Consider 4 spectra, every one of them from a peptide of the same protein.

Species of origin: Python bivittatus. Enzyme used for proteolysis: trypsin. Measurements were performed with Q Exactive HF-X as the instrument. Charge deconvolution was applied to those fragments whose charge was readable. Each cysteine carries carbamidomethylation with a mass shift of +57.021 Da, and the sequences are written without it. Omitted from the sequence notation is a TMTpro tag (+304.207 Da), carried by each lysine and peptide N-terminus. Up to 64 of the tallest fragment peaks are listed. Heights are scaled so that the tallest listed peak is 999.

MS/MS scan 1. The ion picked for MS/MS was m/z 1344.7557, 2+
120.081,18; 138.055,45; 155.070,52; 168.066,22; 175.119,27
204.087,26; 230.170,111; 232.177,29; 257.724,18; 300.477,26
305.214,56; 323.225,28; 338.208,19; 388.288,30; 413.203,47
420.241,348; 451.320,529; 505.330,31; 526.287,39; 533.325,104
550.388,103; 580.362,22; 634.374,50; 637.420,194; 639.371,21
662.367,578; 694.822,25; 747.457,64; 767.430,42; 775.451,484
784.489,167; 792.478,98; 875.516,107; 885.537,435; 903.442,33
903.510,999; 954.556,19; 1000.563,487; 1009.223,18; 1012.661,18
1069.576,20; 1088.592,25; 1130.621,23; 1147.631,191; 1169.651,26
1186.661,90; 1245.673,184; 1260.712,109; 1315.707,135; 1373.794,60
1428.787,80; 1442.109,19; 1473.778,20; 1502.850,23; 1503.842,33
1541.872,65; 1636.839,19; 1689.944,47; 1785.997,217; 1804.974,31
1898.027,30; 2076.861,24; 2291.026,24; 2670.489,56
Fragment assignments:
imm. F: 120.081
intact tag: 305.214
int. PSVE: 413.203
b(1): 420.241
y(1): 451.320
a(2): 505.330
int. PSVEL: 526.287
b(2): 533.325
y(2): 550.388
a(3): 634.374
y(3): 637.420
int. PSVELL: 639.371
b(3): 662.367
a(4): 747.457
b(4): 775.451
y(4): 784.489
a(5): 875.516
y(5): 885.537
b(5): 903.510
b(6): 1000.563
b(7)-H2O: 1069.576
y(7): 1147.631
b(8): 1186.661
y(8): 1260.712
b(9): 1315.707
y(9): 1373.794
b(10): 1428.787
y(10): 1502.850
y(10) 13C: 1503.842
b(11): 1541.872
y(13): 1785.997
Assignment: DIEIQPSVELLFN(deam)TFSVK (confident)

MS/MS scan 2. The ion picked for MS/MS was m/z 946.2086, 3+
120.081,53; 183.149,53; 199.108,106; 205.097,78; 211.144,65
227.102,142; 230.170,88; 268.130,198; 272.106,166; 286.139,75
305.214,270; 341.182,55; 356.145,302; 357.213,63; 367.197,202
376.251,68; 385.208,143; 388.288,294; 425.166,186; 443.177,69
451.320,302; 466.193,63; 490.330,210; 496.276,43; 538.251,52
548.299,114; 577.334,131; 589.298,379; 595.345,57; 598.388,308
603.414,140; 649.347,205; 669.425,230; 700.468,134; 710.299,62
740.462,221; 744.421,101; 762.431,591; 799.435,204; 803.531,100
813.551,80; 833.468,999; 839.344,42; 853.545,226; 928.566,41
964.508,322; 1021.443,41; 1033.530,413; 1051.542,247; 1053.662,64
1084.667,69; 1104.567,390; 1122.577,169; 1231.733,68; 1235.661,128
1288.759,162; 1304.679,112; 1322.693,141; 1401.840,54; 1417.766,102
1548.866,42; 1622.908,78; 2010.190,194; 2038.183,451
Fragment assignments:
int. PL-CO: 183.149
int. PT: 199.108
y(1): 205.097
int. PL: 211.144
int. PTS-H2O: 268.130
int. PTS: 286.139
intact tag: 305.214
b(1): 376.251
int. PTSV: 385.208
int. GK: 490.330
int. PLPTS: 496.276
b(3): 548.299
y(5): 589.298
int. PLPTSV: 595.345
int. LGK: 603.414
b(4): 649.347
int. LGKP: 700.468
b(5)-H2O: 744.421
b(5): 762.431
y(7): 799.435
b(6): 833.468
b(7): 964.508
b(8)-H2O: 1033.530
b(8): 1051.542
b(9)-H2O: 1104.567
b(9): 1122.577
y(8): 1231.733
b(10): 1235.661
y(9): 1288.759
b(11)-H2O: 1304.679
b(11): 1322.693
y(10): 1401.840
b(12)-H2O: 1417.766
b(13): 1548.866
a(15): 2010.190
b(15): 2038.183
Assignment: AGDTIAMSAISILGKPLPTSVW (confident)

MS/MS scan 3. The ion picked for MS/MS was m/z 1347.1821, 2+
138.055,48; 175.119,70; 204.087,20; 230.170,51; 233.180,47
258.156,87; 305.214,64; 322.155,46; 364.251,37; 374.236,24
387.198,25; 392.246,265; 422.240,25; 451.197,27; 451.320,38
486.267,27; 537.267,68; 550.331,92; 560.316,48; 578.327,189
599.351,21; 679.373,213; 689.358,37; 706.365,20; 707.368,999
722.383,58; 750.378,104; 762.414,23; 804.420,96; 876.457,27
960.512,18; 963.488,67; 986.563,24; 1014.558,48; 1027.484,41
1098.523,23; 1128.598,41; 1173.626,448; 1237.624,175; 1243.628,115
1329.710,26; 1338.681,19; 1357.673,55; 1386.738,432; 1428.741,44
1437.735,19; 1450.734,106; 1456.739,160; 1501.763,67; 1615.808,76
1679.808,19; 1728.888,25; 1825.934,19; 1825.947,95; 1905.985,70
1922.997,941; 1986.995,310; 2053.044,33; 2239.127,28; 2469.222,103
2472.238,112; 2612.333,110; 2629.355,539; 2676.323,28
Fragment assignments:
y(1): 175.119
y(2)-CH4SO: 258.156
intact tag: 305.214
y(2): 322.155
a(1): 364.251
y(3)-CH4SO: 387.198
b(1): 392.246
int. PPLN: 422.240
y(3): 451.197
y(4)-CH4SO: 486.267
int. PPLND: 537.267
a(2): 550.331
b(2)-H2O: 560.316
b(2): 578.327
y(5)-CH4SO: 599.351
a(3): 679.373
b(3)-H2O: 689.358
b(3): 707.368
y(6)-CH4SO: 762.414
b(4): 804.420
y(7)-CH4SO: 876.457
y(8)-CH4SO: 963.488
a(6): 986.563
b(6): 1014.558
y(8): 1027.484
b(7): 1128.598
y(10)-CH4SO: 1173.626
y(10): 1237.624
b(8): 1243.628
y(12)-CH4SO: 1329.710
b(10): 1357.673
y(13)-CH4SO: 1386.738
a(11): 1428.741
y(13): 1450.734
b(11): 1456.739
y(14)-CH4SO: 1501.763
y(15)-CH4SO: 1615.808
y(15): 1679.808
y(16)-CH4SO: 1728.888
y(17)-CH4SO: 1825.947
y(18)-CH4SO: 1922.997
y(18): 1986.995
Assignment: SWEPPLNDGGVPISNYIVEM(ox)R (confident)

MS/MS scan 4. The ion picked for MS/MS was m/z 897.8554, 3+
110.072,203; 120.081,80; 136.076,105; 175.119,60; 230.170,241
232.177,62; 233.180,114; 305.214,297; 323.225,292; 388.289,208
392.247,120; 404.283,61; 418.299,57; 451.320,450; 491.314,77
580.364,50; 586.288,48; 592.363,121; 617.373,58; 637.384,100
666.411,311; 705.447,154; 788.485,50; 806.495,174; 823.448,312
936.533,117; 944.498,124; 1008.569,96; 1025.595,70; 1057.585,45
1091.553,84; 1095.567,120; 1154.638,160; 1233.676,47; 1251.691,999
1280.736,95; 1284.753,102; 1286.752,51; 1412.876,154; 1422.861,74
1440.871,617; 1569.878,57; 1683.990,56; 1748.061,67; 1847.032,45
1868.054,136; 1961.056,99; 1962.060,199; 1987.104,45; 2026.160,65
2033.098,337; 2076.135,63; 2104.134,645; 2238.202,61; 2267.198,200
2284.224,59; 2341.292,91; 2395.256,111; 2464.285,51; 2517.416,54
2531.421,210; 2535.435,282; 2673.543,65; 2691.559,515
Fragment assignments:
imm. Y: 136.076
intact tag: 305.214
b(1): 392.247
y(1): 451.320
b(2): 491.314
int. PPLYD: 586.288
b(3): 592.363
y(4): 666.411
b(4): 705.447
b(5)-H2O: 788.485
b(5): 806.495
y(6): 944.498
b(6): 1008.569
y(7): 1057.585
y(8): 1154.638
y(9)-H2O: 1233.676
y(9): 1251.691
a(7): 1412.876
b(7)-H2O: 1422.861
b(7): 1440.871
y(10): 1683.990
b(10): 1748.061
y(11)-H2O: 1868.054
y(12): 1987.104
b(12): 2026.160
precursor: 2691.559
Assignment: SVTLTW(ox)KPPLYDGGTK (fairly confident)

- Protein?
  Titin (TTN, A0A9F5I8Y1).